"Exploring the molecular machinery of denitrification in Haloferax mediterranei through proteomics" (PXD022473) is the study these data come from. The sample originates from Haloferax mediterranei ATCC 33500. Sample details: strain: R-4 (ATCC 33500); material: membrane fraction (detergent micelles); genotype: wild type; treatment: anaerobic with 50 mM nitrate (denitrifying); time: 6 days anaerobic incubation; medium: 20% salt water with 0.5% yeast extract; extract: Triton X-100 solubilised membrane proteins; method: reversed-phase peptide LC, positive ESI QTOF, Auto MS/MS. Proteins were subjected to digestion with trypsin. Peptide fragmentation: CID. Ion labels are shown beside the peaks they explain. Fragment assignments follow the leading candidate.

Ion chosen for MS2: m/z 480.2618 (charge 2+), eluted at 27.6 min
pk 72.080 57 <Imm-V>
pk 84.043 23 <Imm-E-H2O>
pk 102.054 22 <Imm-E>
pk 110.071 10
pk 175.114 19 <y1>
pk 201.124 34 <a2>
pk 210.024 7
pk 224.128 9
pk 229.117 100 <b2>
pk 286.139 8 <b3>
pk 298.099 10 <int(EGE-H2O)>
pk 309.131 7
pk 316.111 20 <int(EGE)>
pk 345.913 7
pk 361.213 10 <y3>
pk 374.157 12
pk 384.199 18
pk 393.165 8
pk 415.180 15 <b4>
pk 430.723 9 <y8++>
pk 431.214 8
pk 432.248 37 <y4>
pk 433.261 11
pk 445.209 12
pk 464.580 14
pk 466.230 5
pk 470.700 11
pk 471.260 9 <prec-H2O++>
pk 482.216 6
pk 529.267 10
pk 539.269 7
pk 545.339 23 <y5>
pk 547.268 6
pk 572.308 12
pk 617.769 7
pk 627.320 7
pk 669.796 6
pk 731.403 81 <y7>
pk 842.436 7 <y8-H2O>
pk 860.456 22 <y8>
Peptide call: VEGEIASVR (99%)
PTMs: none; Formula: C40H70N12O15; Calculated monoisotopic mass: 958.5084 Da; Matched intensity: 72%; Bonds covered: 7 of 8; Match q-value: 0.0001; Protein: DNA-binding protein (HFX_2883, I3R8J3); Position in protein: 242-250; Organism: Haloferax mediterranei; Measured neutral mass: 958.509 Da; Order not fixed by the main ion series: S7-V8